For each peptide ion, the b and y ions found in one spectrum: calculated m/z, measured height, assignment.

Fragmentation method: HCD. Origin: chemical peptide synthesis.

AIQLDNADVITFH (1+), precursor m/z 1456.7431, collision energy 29
156.077/54.0[y1]  303.145/32.0[y2]  313.187/60.0[b3]  404.193/70.0[y3]  426.271/18.0[b4]
517.277/82.0[y4]  541.298/28.0[b5]  616.345/66.0[y5]  655.341/31.0[b6]  726.378/69.0[b7]
731.372/54.0[y6]  802.409/29.0[y7]  841.405/96.0[b8]  916.452/59.0[y8]  940.473/100.0[b9]
1031.479/27.0[y9]  1053.557/51.0[b10]  1144.563/18.0[y10]  1154.605/20.0[b11]  1272.622/9.0[y11]
1301.674/20.0[b12]

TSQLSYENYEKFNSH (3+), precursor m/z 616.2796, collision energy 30
156.077/41.0[y1]  189.087/30.0[b2]  243.109/16.0[y2]  316.661/2.0[y5++]  317.146/19.0[b3]
357.152/10.0[y3]  381.182/1.0[y6++]  430.230/9.0[b4]  462.714/3.0[y7++]  504.220/19.0[y4]
517.262/1.0[b5]  519.736/14.0[y8++]  584.257/26.0[y9++]  632.315/17.0[y5]  665.789/36.0[y10++]
709.305/100.0[y11++]  761.358/15.0[y6]  765.847/59.0[y12++]  829.876/13.0[y13++]  873.392/6.0[y14++]
924.421/9.0[y7]  1038.464/12.0[y8]  1167.506/8.0[y9]  1330.570/3.0[y10]  1417.602/5.0[y11]

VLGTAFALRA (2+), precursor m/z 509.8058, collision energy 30
213.160/26.0[b2]  246.156/2.0[y2]  270.181/5.0[b3]  359.240/3.0[y3]  430.277/8.0[y4]
577.346/24.0[y5]  648.383/15.0[y6]  749.430/10.0[y7]  806.452/100.0[y8]  919.536/15.0[y9]

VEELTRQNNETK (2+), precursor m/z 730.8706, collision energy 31
147.113/39.0[y1]  229.118/61.0[b2]  248.160/100.0[y2]  358.161/37.0[b3]  377.203/12.0[y3]
471.245/7.0[b4]  485.751/5.0[b8++]  491.246/10.0[y4]  495.752/5.0[y8++]  542.773/11.0[b9++]
552.294/27.0[y9++]  572.293/2.0[b5]  605.289/9.0[y5]  607.294/20.0[b10++]  616.815/75.0[y10++]
657.818/7.0[b11++]  681.336/45.0[y11++]  728.394/21.0[b6]  733.348/11.0[y6]  856.452/21.0[b7]
889.449/11.0[y7]  970.495/23.0[b8]  990.496/31.0[y8]  1084.538/27.0[b9]  1103.580/17.0[y9]
1213.581/99.0[b10]  1232.623/25.0[y10]  1314.628/33.0[b11]